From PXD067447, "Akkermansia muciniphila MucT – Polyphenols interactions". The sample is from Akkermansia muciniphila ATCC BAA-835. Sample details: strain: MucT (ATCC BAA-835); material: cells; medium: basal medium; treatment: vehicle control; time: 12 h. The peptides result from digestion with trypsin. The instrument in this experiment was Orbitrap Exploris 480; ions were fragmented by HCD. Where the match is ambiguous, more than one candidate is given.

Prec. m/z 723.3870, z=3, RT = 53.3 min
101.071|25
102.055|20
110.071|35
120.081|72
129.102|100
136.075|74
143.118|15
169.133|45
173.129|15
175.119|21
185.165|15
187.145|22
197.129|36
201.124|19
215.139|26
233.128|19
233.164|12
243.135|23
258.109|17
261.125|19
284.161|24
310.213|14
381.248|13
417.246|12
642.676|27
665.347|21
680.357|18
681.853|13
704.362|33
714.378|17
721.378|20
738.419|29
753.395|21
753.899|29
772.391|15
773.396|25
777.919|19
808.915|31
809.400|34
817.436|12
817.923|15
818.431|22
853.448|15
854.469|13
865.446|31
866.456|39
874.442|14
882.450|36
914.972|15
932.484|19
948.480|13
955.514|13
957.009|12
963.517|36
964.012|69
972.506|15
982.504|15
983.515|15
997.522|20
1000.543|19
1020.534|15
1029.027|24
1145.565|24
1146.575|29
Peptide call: IEPVLAANSKYEDHAILER (99%)
PTMs: none | Precursor mass error: +5.5 ppm | Explained intensity: 38% | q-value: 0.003 | Source protein: Glutamate dehydrogenase (Amuc_2051, B2UP90) | Organism: Akkermansia muciniphila | Observed mass: 2167.139 Da | Termini: one end was not made by the enzyme
Peak annotations:
102.055	immonium E
110.071	immonium H
136.075	immonium Y
175.119	y1
215.139	a2
243.135	b2
310.213	internal PVL
417.246	y3
642.676	y17+++
738.419	y6
773.396	y13++
808.915	y14++
853.448	y7
865.446	y15++
914.972	y16++
963.517	y17++
964.012	y17++ isotope
982.504	y8
983.515	y8 isotope
997.522	b18++
1145.565	y9
1146.575	y9 isotope